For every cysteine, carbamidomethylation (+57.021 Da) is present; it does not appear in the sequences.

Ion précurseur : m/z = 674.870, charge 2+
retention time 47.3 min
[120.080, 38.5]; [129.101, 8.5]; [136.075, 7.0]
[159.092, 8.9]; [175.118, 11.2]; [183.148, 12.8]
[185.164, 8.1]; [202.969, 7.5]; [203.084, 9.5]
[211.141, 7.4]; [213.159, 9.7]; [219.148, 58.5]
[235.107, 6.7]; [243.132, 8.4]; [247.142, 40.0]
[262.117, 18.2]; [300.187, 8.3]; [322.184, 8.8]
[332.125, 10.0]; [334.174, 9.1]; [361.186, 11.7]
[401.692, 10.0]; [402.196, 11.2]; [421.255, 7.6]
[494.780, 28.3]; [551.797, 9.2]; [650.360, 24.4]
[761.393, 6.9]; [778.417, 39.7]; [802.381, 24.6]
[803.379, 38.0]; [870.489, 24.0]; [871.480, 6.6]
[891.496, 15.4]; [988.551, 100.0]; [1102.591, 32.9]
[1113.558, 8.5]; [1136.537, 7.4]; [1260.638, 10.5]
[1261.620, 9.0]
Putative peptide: VFNPIQTQVFR
Est. probability: 99%
Lower-ranked matches: none close
Formula: C63H97N17O16; Bond coverage: 8 of 10; Neutral mass: 1347.725 Da; Stretches of unproven order: V1-F2, T7-Q8
Fragment annotation:
[120.080, 38.5] (imm F); [129.101, 8.5] (?); [136.075, 7.0] (?)
[159.092, 8.9] (?); [175.118, 11.2] (y1); [183.148, 12.8] (int(PI-CO))
[185.164, 8.1] (?); [202.969, 7.5] (?); [203.084, 9.5] (?)
[211.141, 7.4] (int(PI)); [213.159, 9.7] (?); [219.148, 58.5] (a2)
[235.107, 6.7] (?); [243.132, 8.4] (?); [247.142, 40.0] (b2)
[262.117, 18.2] (int(FN)); [300.187, 8.3] (?); [322.184, 8.8] (y2)
[332.125, 10.0] (?); [334.174, 9.1] (?); [361.186, 11.7] (b3)
[401.692, 10.0] (?); [402.196, 11.2] (?); [421.255, 7.6] (y3)
[494.780, 28.3] (y8++); [551.797, 9.2] (y9++); [650.360, 24.4] (y5)
[761.393, 6.9] (y6-NH3); [778.417, 39.7] (y6); [802.381, 24.6] (?)
[803.379, 38.0] (?); [870.489, 24.0] (?); [871.480, 6.6] (?)
[891.496, 15.4] (y7); [988.551, 100.0] (y8); [1102.591, 32.9] (y9)
[1113.558, 8.5] (?); [1136.537, 7.4] (?); [1260.638, 10.5] (?)
[1261.620, 9.0] (?)

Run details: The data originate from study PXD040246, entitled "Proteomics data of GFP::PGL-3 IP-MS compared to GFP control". The sample under study is from Caenorhabditis elegans. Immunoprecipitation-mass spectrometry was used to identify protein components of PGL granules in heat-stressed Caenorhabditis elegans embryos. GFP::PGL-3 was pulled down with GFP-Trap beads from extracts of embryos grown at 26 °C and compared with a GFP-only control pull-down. Experimental condition: material: embryos; treatment: heat stress (26 °C); extract: GFP-Trap immunoprecipitation. Proteins were proteolysed with trypsin. Fragment spectra were generated by HCD and measured on Orbitrap Exploris 480.